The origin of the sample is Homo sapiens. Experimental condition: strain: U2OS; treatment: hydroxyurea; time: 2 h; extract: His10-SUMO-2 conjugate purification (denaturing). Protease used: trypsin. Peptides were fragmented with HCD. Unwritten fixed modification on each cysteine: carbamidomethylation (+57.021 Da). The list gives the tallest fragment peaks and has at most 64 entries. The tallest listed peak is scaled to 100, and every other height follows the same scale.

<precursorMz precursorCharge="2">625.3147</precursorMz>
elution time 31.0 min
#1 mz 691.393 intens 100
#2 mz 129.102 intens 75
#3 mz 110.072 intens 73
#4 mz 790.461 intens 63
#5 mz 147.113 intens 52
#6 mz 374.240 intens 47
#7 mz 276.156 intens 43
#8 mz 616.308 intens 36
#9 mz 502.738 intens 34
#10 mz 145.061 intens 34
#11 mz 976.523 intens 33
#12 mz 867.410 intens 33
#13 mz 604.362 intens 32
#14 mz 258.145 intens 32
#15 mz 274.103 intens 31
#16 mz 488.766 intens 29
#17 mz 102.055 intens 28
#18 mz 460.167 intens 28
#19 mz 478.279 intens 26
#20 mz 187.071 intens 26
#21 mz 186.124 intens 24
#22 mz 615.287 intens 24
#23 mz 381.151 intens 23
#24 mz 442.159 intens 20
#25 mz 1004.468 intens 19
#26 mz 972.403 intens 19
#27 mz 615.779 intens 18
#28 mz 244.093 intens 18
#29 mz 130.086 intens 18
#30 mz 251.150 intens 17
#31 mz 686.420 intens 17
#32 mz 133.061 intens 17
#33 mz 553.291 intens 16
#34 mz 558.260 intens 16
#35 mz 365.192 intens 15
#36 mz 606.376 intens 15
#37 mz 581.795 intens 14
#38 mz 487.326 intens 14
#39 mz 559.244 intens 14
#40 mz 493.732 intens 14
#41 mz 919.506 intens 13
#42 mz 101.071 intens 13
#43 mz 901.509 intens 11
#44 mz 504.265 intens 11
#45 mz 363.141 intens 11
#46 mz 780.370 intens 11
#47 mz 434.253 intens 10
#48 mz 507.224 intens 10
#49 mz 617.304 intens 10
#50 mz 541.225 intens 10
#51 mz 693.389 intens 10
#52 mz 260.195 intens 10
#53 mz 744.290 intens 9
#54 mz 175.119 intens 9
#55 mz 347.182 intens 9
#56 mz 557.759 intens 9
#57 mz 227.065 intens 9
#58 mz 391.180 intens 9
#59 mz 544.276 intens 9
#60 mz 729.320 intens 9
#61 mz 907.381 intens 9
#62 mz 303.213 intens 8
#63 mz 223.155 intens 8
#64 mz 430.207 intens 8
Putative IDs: {"SGEGEVSGLMRK": "high, 99%"}
Mods: none | Formula: C50H88N16O19S | Monoisotopic mass: 1248.6132 Da | Intensity explained: 51% | Bond coverage: 10 of 11 | Species: Homo sapiens
Interpreted peaks: y1 147.113; y2 303.213; y3 434.253; y5 604.362; y6 691.393; y7 790.461; y8 919.506; y9 976.523; y9++ 488.766; y10++ 553.291; y11++ 581.795; b2 145.061; b3 274.103; b5 460.167; y1-H2O 129.102; y1-NH3 130.086; y10-H2O++ 544.276; b5-H2O 442.159; b6-H2O 541.225; p-H2O++ 616.308; internal GE 187.071; internal GEG 244.093; internal SGL 258.145; imm. E 102.055